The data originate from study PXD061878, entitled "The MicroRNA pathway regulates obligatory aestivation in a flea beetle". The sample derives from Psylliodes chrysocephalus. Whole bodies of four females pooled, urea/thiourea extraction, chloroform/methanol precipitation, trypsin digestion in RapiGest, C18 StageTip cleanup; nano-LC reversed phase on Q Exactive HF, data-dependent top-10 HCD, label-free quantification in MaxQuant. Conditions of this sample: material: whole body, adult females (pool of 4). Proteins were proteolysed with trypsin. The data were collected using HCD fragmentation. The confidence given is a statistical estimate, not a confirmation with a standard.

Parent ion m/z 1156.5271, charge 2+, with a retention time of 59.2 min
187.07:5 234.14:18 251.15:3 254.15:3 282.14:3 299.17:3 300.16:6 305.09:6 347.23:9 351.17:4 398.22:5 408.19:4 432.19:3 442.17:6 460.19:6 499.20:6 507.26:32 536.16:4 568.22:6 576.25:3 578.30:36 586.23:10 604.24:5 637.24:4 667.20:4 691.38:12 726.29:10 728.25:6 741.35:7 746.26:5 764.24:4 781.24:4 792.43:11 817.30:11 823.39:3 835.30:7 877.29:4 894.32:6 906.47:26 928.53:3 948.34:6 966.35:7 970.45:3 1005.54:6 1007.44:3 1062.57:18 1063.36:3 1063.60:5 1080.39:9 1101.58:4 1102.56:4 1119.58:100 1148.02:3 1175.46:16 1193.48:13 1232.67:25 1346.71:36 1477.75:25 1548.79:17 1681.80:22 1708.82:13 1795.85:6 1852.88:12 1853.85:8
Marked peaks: 234.14 y2, 347.23 y3, 507.26 y4, 578.30 y5, 691.38 y6, 792.43 y7, 906.47 y8, 1005.54 y9, 1062.57 y10, 1119.58 y11, 1232.67 y12, 1346.71 y13, 1477.75 y14, 1548.79 y15, 1708.82 y16, 1795.85 y17, 1852.88 y18, 187.07 b2, 300.16 b3, 460.19 b4, 604.24 b6, 835.30 b8, 966.35 b9, 1080.39 b10, 1193.48 b11, 1101.58 y11-H2O, 1102.56 y11-NH3, 282.14 b3-H2O, 442.17 b4-H2O, 499.20 b5-H2O, 586.23 b6-H2O, 746.26 b7-H2O, 817.30 b8-H2O, 948.34 b9-H2O, 1063.36 b10-NH3, 1175.46 b11-H2O, 432.19 a4, 1148.02 p-NH3²⁺, 305.09 internal C[+57.0215]GS
Sequences that fit:
1) EGIC[+57.0215]GSC[+57.0215]AMNIGGVNTLAC[+57.0215]ISK	0.99
Calculated mass: 2311.0429 Da
Bond coverage: 19 of 21
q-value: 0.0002
Neutral mass: 2311.040 Da